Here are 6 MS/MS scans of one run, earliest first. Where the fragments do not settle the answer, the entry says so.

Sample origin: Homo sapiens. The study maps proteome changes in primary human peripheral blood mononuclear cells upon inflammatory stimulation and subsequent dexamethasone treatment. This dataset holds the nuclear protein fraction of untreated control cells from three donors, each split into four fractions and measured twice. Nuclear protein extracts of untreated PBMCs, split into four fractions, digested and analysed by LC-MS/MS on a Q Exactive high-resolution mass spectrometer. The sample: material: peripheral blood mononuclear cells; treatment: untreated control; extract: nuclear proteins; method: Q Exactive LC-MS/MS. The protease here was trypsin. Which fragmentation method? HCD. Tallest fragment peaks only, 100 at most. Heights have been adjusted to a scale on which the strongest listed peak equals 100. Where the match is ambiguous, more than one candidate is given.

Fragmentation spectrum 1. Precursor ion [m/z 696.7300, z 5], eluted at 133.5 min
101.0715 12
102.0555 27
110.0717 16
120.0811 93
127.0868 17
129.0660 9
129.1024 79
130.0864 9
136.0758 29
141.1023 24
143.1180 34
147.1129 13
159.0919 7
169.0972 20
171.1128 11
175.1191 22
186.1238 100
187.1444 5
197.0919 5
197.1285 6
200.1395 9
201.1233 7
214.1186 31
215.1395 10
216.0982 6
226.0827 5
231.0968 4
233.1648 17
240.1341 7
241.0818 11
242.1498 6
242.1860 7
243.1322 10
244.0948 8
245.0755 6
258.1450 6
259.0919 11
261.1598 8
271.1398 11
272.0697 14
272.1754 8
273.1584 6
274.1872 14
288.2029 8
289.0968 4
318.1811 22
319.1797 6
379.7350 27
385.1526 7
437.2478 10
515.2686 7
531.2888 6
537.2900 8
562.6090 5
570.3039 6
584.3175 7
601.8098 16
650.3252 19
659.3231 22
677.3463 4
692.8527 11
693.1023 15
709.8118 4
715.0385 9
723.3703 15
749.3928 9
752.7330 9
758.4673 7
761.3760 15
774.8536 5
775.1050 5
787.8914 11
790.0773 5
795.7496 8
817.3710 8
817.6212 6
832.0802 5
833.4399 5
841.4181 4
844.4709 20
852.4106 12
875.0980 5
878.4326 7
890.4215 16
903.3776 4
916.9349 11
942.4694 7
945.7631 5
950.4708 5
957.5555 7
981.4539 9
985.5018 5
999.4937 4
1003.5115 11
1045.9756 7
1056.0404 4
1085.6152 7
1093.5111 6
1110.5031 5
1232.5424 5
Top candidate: NVGIFLKNEDEEEEEEEKDEAEDLLGRGSR picked at isotope +1 0.90
Calculated monoisotopic mass: 3477.6019 Da
Precursor neutral mass: 3478.614 Da (M+1 peak)
Peak identities: 102.0555 -> Imm-E; 120.0811 -> Imm-F; 175.1191 -> y1; 186.1238 -> a2; 197.0919 -> b2-NH3; 214.1186 -> b2; 271.1398 -> b3; 318.1811 -> GIF internal; 379.7350 -> y7^2+; 437.2478 -> y8^2+; 515.2686 -> y5-NH3; 531.2888 -> b5; 537.2900 -> y10^2+; 601.8098 -> y11^2+; 659.3231 -> y12^2+; 723.3703 -> y13^2+; 758.4673 -> y7; 787.8914 -> y14^2+; 852.4106 -> y15^2+; 916.9349 -> y16^2+; 981.4539 -> y17^2+; 985.5018 -> y9-NH3; 1045.9756 -> y18^2+; 1110.5031 -> y19^2+; 1232.5424 -> y21^2+

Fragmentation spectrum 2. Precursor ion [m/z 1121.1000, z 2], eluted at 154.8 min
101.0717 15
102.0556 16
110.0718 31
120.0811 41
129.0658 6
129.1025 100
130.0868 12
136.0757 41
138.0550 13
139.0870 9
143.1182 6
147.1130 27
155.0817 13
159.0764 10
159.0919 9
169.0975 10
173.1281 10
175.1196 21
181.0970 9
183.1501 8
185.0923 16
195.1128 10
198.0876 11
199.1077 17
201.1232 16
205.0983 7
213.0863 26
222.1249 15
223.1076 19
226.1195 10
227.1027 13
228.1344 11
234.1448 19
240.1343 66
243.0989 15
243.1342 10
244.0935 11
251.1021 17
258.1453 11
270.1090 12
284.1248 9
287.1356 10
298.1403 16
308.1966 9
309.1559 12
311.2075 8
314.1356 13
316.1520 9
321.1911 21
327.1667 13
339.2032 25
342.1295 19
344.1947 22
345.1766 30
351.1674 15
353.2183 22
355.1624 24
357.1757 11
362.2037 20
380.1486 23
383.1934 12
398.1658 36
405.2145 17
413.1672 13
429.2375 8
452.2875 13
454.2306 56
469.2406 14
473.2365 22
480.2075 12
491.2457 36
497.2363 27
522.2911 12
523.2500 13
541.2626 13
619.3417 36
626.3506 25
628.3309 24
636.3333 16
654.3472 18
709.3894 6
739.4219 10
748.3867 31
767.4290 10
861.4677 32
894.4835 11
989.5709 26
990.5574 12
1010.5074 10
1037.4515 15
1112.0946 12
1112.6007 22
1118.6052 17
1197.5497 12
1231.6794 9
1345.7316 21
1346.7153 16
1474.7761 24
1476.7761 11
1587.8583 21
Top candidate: (-17.03)-QKVDSLLENLEKIEKEQSK 0.99
Calculated monoisotopic mass: 2240.1900 Da
Precursor mass error: -2.0 ppm
Precursor neutral mass: 2240.185 Da
Peak identities: 101.0717 -> Imm-Q; 102.0556 -> Imm-E; 129.1025 -> y1-H2O; 130.0868 -> y1-NH3; 147.1130 -> y1; 173.1281 -> SL-CO internal; 201.1232 -> SL internal; 222.1249 -> b2-H2O; 223.1076 -> b2-NH3; 228.1344 -> NL internal; 234.1448 -> y2; 240.1343 -> b2; 243.1342 -> LE internal; 244.0935 -> EN internal; 258.1453 -> EK internal; 298.1403 -> DSL-H2O internal; 311.2075 -> a3; 316.1520 -> DSL internal; 321.1911 -> b3-H2O; 339.2032 -> b3; 344.1947 -> y3-H2O; 345.1766 -> y3-NH3; 357.1757 -> LEN internal; 362.2037 -> y3; 429.2375 -> DSLL internal; 454.2306 -> b4; 473.2365 -> y4-H2O; 491.2457 -> y4; 523.2500 -> b5-H2O; 541.2626 -> b5; 619.3417 -> y5; 626.3506 -> a6; 636.3333 -> b6-H2O; 654.3472 -> b6; 748.3867 -> y6; 767.4290 -> b7; 861.4677 -> y7; 894.4835 -> y15^2+; 989.5709 -> y8; 1010.5074 -> b9; 1112.0946 -> p-H2O^2+; 1112.6007 -> p-H2O^2+ iso1; 1118.6052 -> y9; 1231.6794 -> y10; 1345.7316 -> y11; 1474.7761 -> y12; 1587.8583 -> y13

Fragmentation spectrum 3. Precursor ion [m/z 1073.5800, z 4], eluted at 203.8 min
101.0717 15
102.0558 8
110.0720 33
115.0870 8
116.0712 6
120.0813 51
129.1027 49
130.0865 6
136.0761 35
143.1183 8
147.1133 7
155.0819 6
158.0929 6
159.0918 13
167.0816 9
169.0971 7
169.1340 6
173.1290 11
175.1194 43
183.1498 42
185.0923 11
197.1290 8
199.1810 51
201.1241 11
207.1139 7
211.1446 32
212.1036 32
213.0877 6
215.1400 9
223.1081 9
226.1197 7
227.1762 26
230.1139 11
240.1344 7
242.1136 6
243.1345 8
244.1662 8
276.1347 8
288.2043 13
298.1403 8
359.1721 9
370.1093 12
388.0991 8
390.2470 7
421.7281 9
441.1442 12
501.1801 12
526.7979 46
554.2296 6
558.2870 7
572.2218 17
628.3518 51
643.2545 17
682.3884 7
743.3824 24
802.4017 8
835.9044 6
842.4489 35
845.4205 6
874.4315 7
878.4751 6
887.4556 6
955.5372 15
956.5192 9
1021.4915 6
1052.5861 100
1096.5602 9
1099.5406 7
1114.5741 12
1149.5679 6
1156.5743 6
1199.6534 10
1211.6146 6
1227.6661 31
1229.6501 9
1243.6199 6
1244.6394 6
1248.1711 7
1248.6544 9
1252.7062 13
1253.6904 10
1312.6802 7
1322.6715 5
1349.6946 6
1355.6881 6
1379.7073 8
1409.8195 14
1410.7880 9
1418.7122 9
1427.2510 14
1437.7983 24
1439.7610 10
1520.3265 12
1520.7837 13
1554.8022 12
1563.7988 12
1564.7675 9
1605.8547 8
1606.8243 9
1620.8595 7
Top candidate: LLEGEESRISLPLPNFSSLNLRETNLDSLPLVDTHSKR picked at isotope +1 0.85; alternatively other 0.15
Calculated monoisotopic mass: 4289.2656 Da
Precursor neutral mass: 4290.291 Da (M+1 peak)
Peak identities: 102.0558 -> Imm-E; 110.0720 -> Imm-H; 120.0813 -> Imm-F; 158.0929 -> y1-NH3; 173.1290 -> IS-CO internal; 175.1194 -> y1; 183.1498 -> LP-CO internal; 199.1810 -> a2; 201.1241 -> IS internal; 211.1446 -> LP internal; 212.1036 -> PN internal; 215.1400 -> LE-CO internal; 227.1762 -> b2; 243.1345 -> LE internal; 359.1721 -> PNF internal; 390.2470 -> y3; 421.7281 -> y7^2+; 526.7979 -> y9^2+; 628.3518 -> y5; 743.3824 -> y6; 842.4489 -> y7; 955.5372 -> y8; 1052.5861 -> y9; 1096.5602 -> b10-H2O; 1114.5741 -> b10; 1227.6661 -> b11; 1248.1711 -> y22^2+; 1252.7062 -> y11; 1427.2510 -> y25^2+; 1437.7983 -> b13; 1554.8022 -> b28-NH3^2+

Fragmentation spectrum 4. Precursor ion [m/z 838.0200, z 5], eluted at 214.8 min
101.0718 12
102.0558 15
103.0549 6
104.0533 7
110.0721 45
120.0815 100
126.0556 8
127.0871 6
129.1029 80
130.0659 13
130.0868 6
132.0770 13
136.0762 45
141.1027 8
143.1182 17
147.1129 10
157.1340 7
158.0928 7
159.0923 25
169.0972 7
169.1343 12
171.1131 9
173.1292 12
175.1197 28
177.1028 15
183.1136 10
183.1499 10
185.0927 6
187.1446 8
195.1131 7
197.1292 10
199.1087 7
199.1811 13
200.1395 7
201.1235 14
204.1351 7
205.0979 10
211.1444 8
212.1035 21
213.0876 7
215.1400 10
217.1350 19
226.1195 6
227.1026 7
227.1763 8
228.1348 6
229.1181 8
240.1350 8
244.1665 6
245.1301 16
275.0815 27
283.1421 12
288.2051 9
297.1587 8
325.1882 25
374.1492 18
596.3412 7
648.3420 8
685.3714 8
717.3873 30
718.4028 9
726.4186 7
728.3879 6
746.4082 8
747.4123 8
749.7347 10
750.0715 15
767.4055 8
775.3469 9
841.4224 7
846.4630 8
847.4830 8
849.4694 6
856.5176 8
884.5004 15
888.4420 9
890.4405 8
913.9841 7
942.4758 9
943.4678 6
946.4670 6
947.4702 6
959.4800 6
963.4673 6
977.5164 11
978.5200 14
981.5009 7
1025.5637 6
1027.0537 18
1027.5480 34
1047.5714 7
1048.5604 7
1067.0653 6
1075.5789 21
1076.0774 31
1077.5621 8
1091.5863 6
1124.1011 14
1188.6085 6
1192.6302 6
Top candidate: NC(+57.02)VVELN(+0.98)FGQKEEPFFPPPEEFVFIHAVPVEERVR 0.50; alternatively NC(+57.02)VVELNFGQ(+0.98)KEEPFFPPPEEFVFIHAVPVEERVR 0.25; alternatively NC(+57.02)VVELNFGQKEEPFFPPPEEFVFIHAVPVEERVR picked at isotope +1 0.10
Precursor neutral mass: 4185.064 Da
Peak identities, taking the likeliest candidate: 101.0718 -> Imm-Q; 102.0558 -> Imm-E; 110.0721 -> Imm-H; 120.0815 -> Imm-F; 158.0928 -> y1-NH3; 175.1197 -> y1; 275.0815 -> b2; 374.1492 -> b3; 596.3412 -> y10^2+; 717.3873 -> y18^3+; 726.4186 -> y12^2+; 749.7347 -> y19^3+; 750.0715 -> y19^3+ iso1; 849.4694 -> y14^2+; 884.5004 -> y7; 913.9841 -> y15^2+; 978.5200 -> y16^2+; 1027.0537 -> y17^2+; 1027.5480 -> y17^2+ iso1; 1067.0653 -> y18-NH3^2+; 1075.5789 -> y18^2+; 1076.0774 -> y18^2+ iso1; 1124.1011 -> y19^2+; 1188.6085 -> y20-H2O^2+

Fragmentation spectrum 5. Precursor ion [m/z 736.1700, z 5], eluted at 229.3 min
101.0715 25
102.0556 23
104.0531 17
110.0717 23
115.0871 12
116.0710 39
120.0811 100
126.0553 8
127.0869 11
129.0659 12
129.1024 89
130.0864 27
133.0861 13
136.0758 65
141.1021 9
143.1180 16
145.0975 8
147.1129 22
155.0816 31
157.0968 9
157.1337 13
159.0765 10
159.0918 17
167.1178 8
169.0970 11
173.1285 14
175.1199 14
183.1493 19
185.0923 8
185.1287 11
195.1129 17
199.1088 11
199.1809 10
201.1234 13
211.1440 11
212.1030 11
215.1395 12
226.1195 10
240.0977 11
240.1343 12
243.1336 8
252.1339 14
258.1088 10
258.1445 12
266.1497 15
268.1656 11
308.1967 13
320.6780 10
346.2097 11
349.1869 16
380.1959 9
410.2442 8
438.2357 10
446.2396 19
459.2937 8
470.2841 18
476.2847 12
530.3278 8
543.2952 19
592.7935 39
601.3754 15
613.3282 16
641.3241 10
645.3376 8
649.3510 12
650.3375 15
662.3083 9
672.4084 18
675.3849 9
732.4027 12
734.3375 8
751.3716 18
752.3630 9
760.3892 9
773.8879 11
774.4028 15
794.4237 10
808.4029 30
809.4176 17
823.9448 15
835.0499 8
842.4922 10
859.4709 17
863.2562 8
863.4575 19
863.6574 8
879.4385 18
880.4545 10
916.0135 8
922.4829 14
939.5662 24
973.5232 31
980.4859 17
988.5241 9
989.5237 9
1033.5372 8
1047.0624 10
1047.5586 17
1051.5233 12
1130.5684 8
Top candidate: EIVRDIKEKLC(+57.02)YVALDFEQEM(+15.99)ATAASSSSLEK 0.90
Calculated monoisotopic mass: 3675.8012 Da
Precursor mass error: +3.4 ppm
Precursor neutral mass: 3675.814 Da
Peak identities: 101.0715 -> Imm-Q; 102.0556 -> a1; 104.0531 -> Imm-M; 120.0811 -> Imm-F; 129.1024 -> y1-H2O; 130.0864 -> y1-NH3; 136.0758 -> Imm-Y; 147.1129 -> y1; 215.1395 -> a2; 243.1336 -> b2; 258.1445 -> y2-H2O; 613.3282 -> b5; 649.3510 -> b16^3+; 650.3375 -> y6; 808.4029 -> y8; 823.9448 -> b13^2+; 859.4709 -> b14^2+; 879.4385 -> y9; 916.0135 -> b15^2+; 973.5232 -> b16^2+; 980.4859 -> y10; 1047.0624 -> b17^2+; 1047.5586 -> b17^2+ iso1; 1051.5233 -> y11

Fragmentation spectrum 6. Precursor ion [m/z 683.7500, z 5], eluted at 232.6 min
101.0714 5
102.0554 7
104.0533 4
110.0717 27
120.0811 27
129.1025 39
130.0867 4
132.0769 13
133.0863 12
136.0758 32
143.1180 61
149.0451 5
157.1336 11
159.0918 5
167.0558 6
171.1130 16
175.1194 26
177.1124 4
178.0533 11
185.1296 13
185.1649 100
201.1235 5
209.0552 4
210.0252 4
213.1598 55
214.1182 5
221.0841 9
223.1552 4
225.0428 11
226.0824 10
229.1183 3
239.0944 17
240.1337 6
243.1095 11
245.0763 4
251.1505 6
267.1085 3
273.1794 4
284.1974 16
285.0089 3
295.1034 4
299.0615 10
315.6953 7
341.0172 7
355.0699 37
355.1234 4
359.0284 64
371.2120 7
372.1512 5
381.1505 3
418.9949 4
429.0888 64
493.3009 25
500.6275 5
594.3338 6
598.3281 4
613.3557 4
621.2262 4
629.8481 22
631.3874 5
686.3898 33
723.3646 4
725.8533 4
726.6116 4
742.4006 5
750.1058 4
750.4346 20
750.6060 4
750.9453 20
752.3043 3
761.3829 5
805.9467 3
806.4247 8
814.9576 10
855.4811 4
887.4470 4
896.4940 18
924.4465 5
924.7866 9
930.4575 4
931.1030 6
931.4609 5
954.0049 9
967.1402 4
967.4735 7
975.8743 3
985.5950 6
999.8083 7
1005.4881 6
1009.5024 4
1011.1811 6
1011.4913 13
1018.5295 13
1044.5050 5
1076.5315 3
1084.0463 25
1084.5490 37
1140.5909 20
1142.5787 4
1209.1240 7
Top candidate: VLAVNQENEHLMEDYEKLASDLLEWIRR picked at isotope +1 0.85; alternatively other 0.15
Calculated monoisotopic mass: 3412.7085 Da
Precursor neutral mass: 3413.714 Da (M+1 peak)
Peak identities: 101.0714 -> Imm-Q; 102.0554 -> Imm-E; 104.0533 -> Imm-M; 110.0717 -> Imm-H; 136.0758 -> Imm-Y; 143.1180 -> AV-CO internal; 157.1336 -> LA-CO internal; 159.0918 -> Imm-W; 171.1130 -> AV internal; 175.1194 -> y1; 185.1296 -> LA internal; 185.1649 -> a2; 201.1235 -> DL-CO internal; 213.1598 -> b2; 214.1182 -> VN internal; 223.1552 -> HL-CO internal; 229.1183 -> DL internal; 243.1095 -> NQ internal; 245.0763 -> ED internal; 251.1505 -> HL internal; 267.1085 -> EH internal; 284.1974 -> b3; 315.6953 -> y4^2+; 371.2120 -> y5-H2O^2+; 372.1512 -> NQE internal; 381.1505 -> NEH internal; 493.3009 -> y7^2+; 500.6275 -> y12^3+; 594.3338 -> y9^2+; 613.3557 -> y4-NH3; 629.8481 -> y10^2+; 686.3898 -> y11^2+; 742.4006 -> y5-NH3; 750.4346 -> y12^2+; 805.9467 -> y13-H2O^2+; 814.9576 -> y13^2+; 855.4811 -> y6-NH3; 887.4470 -> y21^3+; 896.4940 -> y14^2+; 930.4575 -> y22^3+; 954.0049 -> y15^2+; 985.5950 -> y7; 1018.5295 -> y16^2+; 1084.0463 -> y17^2+; 1084.5490 -> y17^2+ iso1; 1140.5909 -> y18^2+; 1209.1240 -> y19^2+